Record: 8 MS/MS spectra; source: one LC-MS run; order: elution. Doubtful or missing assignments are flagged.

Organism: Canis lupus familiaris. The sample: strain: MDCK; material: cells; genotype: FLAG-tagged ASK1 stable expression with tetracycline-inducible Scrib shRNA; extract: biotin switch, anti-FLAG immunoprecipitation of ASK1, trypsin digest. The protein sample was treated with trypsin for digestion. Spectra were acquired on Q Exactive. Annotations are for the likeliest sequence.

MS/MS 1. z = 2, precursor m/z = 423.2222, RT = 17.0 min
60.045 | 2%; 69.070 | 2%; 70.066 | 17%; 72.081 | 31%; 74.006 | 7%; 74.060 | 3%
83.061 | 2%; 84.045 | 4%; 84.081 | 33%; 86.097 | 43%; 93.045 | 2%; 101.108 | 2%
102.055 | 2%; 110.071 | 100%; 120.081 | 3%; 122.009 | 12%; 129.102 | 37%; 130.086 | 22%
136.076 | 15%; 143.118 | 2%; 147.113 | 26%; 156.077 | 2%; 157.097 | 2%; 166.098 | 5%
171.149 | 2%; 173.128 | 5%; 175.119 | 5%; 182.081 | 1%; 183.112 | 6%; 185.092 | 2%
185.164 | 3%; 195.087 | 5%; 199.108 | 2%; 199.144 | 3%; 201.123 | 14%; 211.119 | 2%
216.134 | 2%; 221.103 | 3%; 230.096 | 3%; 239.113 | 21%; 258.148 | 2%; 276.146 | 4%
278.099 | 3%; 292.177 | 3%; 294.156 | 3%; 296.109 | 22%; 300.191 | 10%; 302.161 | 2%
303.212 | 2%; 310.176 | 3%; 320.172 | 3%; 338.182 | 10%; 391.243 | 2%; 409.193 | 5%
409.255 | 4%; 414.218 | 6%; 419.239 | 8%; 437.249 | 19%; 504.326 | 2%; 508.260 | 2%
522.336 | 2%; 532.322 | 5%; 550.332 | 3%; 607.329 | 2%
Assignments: 147.113: y1 +K, 296.109: y2 +C[+45.9877], 409.193: y3 +I, 508.260: y4 +V, 607.329: y5 +V, 239.113: b2 +HT, 338.182: b3 +V, 437.249: b4 +V, 550.332: b5 +I, 129.102: y1-H2O, 130.086: y1-NH3, 278.099: y2-H2O, 221.103: b2-H2O, 320.172: b3-H2O, 419.239: b4-H2O, 532.322: b5-H2O, 211.119: a2, 409.255: a4, 522.336: a5, 414.218: prec-H2O++, 171.149: int(VV-CO), 173.128: int(TV-CO), 183.112: int(TV-H2O), 199.144: int(VV), 201.123: int(TV), 300.191: int(TVV), 72.081: immonium V, 74.060: immonium T, 84.081: immonium K-NH3, 86.097: immonium L/I, 101.108: immonium K, 110.071: immonium H
Sequence: HTVVIC[+45.9877]K - strong

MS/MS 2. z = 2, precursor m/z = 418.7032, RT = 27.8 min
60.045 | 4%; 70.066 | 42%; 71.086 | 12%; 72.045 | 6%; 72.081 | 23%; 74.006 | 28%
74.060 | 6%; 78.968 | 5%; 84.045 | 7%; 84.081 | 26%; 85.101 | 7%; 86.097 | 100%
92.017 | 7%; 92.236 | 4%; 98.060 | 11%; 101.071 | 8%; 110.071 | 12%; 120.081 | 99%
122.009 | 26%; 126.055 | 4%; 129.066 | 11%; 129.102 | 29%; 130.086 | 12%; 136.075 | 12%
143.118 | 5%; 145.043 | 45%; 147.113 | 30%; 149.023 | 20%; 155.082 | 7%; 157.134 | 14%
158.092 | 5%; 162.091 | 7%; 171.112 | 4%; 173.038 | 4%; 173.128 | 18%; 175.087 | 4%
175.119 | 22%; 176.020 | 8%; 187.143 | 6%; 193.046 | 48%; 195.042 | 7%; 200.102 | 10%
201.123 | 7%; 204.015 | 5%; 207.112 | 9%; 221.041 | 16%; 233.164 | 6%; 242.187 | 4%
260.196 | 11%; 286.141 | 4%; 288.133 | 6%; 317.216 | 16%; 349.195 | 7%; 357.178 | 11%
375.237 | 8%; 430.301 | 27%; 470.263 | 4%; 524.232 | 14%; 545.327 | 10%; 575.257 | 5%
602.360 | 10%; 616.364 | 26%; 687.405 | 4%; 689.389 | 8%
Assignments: 147.113: y1 +K, 260.196: y2 +L, 317.216: y3 +G, 430.301: y4 +L, 545.327: y5 +D, 616.364: y6 +A, 687.405: y7 +A, 221.041: b2 +C[+45.9877]A, 129.102: y1-H2O, 130.086: y1-NH3, 242.187: y2-H2O, 122.009: a1, 193.046: a2, 286.141: int(DLG), 357.178: int(ADLG), 84.081: immonium K-NH3, 86.097: immonium L/I
Sequence: C[+45.9877]AADLGLK - strong

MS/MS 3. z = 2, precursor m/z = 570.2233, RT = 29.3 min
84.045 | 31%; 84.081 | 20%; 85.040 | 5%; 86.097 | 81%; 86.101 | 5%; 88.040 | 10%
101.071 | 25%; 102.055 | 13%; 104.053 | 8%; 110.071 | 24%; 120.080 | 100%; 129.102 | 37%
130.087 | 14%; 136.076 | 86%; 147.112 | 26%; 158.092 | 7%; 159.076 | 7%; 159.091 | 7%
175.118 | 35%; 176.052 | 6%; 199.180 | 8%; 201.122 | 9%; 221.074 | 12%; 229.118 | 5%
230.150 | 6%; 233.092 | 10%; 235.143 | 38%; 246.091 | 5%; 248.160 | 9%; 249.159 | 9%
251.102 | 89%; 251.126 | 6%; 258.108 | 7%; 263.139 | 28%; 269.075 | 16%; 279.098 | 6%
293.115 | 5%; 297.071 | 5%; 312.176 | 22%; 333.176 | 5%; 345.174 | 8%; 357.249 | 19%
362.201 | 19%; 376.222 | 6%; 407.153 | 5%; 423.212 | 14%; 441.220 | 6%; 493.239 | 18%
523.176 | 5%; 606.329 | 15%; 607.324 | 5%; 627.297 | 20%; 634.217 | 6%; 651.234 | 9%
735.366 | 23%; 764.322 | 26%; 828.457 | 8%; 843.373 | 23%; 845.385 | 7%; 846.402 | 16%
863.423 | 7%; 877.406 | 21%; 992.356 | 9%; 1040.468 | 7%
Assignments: 175.118: y1 +R, 312.176: y2 +H, 441.220: y3 +E, 627.297: y4 +W, 843.373: y6 +SE, 297.071: b2 +FC[+45.9877], 158.092: y1-NH3, 423.212: y3-H2O, 269.075: a2, 84.045: immonium E-H2O, 102.055: immonium E, 110.071: immonium H, 120.080: immonium F, 159.091: immonium W
Sequence: FC[+45.9877]SEWEHR - strong

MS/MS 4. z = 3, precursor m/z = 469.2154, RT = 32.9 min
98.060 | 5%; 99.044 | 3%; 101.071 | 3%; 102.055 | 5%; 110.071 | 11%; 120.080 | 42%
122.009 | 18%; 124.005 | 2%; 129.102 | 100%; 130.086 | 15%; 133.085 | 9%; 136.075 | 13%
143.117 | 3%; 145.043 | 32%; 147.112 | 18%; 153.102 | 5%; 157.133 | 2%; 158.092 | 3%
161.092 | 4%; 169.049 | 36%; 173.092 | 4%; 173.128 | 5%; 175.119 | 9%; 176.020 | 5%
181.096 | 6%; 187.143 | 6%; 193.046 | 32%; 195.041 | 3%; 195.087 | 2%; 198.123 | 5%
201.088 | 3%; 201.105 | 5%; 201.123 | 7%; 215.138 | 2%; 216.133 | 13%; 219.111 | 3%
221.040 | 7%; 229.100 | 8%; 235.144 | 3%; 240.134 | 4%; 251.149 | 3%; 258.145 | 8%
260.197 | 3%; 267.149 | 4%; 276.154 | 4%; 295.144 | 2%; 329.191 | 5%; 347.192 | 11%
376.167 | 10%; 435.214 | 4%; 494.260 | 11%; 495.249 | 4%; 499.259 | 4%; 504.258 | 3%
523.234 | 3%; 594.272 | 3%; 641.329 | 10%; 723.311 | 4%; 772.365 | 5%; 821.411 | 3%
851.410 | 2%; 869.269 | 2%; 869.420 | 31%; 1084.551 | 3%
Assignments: 147.112: y1 +K, 276.154: y2 +E, 347.192: y3 +A, 494.260: y4 +F, 641.329: y5 +F, 772.365: y6 +M, 869.420: y7 +P, 435.214: y7++, 499.259: y8++ +K, 1084.551: y9 +S, 221.040: b2 +C[+45.9877]A, 129.102: y1-H2O, 130.086: y1-NH3, 258.145: y2-H2O, 851.410: y7-H2O, 122.009: a1, 193.046: a2, 376.167: int(PMF), 523.234: int(PMFF), 594.272: int(PMFFA), 723.311: int(PMFFAE), 102.055: immonium E, 120.080: immonium F
Sequence: C[+45.9877]ATSKPMFFAEK - strong

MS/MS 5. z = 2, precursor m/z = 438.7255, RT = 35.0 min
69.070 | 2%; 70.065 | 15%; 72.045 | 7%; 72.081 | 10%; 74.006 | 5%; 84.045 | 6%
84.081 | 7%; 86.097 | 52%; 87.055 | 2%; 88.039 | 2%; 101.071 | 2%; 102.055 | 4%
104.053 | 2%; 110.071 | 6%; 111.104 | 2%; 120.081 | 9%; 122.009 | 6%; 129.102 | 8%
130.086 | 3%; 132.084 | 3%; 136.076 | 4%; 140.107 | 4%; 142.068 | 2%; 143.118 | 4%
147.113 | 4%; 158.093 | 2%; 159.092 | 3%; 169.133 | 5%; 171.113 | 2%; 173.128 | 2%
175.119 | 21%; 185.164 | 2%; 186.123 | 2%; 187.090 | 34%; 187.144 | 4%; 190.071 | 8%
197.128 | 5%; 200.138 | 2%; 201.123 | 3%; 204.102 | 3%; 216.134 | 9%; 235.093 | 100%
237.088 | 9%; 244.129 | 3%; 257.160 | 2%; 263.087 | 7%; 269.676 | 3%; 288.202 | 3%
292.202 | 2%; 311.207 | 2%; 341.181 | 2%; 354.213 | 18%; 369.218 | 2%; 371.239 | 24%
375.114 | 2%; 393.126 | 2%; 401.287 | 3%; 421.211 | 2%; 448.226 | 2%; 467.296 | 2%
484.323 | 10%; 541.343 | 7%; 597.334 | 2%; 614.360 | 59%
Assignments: 175.119: y1 +R, 371.239: y3 +PV, 614.360: y6 +VGS, 263.087: b2 +LC[+45.9877], 158.093: y1-NH3, 257.160: y2-NH3, 354.213: y3-NH3, 597.334: y6-NH3, 235.093: a2, 169.133: int(PV-CO), 197.128: int(PV), 244.129: int(VGS), 341.181: int(VGSP), 393.126: int(C[+45.9877]VGS), 70.065: immonium P, 72.081: immonium V, 86.097: immonium L/I
Sequence: LC[+45.9877]VGSPVR - moderate

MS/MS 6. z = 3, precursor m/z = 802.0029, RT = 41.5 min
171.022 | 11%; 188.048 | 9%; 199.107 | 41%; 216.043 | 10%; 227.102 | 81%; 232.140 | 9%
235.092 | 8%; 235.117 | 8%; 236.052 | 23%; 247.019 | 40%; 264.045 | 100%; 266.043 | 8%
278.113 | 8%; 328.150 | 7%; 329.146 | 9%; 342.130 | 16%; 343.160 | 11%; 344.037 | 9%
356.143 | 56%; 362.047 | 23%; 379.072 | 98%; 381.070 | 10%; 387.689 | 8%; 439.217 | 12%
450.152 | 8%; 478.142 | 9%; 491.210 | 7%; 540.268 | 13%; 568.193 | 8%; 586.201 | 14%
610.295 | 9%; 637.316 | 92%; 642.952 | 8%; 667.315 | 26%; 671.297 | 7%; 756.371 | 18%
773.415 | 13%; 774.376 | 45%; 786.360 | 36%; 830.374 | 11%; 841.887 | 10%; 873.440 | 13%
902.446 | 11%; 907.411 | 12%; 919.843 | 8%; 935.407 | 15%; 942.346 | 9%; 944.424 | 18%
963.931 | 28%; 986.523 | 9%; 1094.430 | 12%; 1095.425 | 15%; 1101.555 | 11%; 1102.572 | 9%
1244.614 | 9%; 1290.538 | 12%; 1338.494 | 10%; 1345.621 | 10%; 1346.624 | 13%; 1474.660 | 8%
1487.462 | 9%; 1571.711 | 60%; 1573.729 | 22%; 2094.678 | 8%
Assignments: 439.217: y3 +YEK, 540.268: y4 +T, 637.316: y5 +P, 774.376: y6 +H, 387.689: y6++, 873.440: y7 +V, 986.523: y8 +L, 1101.555: y9 +D, 1345.621: y11 +DE, 1474.660: y12 +E, 1571.711: y13 +P, 786.360: y13++, 963.931: y16++ +PEE, 264.045: b2 +NC[+45.9877], 379.072: b3 +D, 478.142: b4 +V, 756.371: y6-H2O, 841.887: y14-H2O++, 247.019: b2-NH3, 362.047: b3-NH3, 236.052: a2, 199.107: int(PT), 227.102: int(PE), 235.117: int(HP), 342.130: int(PED), 356.143: int(PEE), 491.210: int(PTYE), 586.201: int(PEDED), 1346.624: y11 iso1
Sequence: NC[+45.9877]DVPEEPEDEDLVHPTYEK - strong

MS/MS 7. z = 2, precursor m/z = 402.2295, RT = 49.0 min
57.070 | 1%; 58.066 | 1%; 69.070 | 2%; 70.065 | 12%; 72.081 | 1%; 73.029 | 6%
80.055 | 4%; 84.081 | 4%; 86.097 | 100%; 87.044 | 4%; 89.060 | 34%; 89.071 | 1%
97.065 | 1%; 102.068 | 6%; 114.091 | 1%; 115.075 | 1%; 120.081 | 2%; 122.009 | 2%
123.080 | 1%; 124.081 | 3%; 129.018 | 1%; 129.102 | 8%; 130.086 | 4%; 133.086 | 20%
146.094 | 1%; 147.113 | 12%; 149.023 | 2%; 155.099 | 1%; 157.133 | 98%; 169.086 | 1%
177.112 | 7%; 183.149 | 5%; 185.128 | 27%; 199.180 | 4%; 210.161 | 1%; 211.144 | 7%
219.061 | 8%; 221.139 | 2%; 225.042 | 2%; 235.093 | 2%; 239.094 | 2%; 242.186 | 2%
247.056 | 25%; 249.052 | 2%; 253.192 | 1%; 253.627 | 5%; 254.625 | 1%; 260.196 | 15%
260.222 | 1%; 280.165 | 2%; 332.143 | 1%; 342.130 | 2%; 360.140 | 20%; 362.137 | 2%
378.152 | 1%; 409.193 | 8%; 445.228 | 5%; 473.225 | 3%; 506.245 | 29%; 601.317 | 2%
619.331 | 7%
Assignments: 147.113: y1 +K, 260.196: y2 +I, 409.193: y3 +C[+45.9877], 506.245: y4 +P, 253.627: y4++, 619.331: y5 +L, 185.128: b2 +AI, 129.102: y1-H2O, 130.086: y1-NH3, 242.186: y2-H2O, 157.133: a2, 183.149: int(LP-CO), 211.144: int(LP), 219.061: int(PC[+45.9877]-CO), 247.056: int(PC[+45.9877]), 360.140: int(LPC[+45.9877]), 473.225: int(ILPC[+45.9877]), 70.065: immonium P, 84.081: immonium K-NH3, 86.097: immonium L/I
Sequence: AILPC[+45.9877]IK - weak or AIIPC[+45.9877]IK - very weak

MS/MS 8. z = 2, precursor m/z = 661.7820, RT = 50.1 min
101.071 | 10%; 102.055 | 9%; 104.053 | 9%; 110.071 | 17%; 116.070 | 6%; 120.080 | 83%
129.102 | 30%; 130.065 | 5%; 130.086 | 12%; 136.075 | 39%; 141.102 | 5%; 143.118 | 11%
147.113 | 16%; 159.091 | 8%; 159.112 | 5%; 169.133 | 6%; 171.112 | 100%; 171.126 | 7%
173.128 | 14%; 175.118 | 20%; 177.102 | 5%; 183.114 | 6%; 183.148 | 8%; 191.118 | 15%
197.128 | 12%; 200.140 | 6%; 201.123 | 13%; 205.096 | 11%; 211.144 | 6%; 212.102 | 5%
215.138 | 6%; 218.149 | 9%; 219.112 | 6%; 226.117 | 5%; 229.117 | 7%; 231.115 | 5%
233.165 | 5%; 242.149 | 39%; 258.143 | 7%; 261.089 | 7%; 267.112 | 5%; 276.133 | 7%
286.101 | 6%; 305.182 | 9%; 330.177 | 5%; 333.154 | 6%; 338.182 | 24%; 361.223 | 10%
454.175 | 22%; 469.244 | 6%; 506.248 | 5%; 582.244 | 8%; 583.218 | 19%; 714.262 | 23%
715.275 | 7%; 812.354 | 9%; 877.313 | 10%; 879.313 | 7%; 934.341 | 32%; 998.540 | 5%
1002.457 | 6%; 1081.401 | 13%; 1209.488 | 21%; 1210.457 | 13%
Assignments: 147.113: y1 +K, 218.149: y2 +A, 305.182: y3 +S, 454.175: y4 +C[+45.9877], 583.218: y5 +E, 714.262: y6 +M, 877.313: y7 +Y, 934.341: y8 +G, 1081.401: y9 +F, 1209.488: y11 +GA, 171.112: b2 +IG, 242.149: b3 +A, 129.102: y1-H2O, 130.086: y1-NH3, 200.140: y2-H2O, 201.123: y2-NH3, 143.118: a2, 177.102: int(FG-CO), 191.118: int(AF-CO), 205.096: int(FG), 219.112: int(AF), 261.089: int(ME), 276.133: int(GAF), 333.154: int(GAFG), 102.055: immonium E, 104.053: immonium M, 120.080: immonium F, 136.075: immonium Y
Sequence: IGAFGYMEC[+45.9877]SAK - strong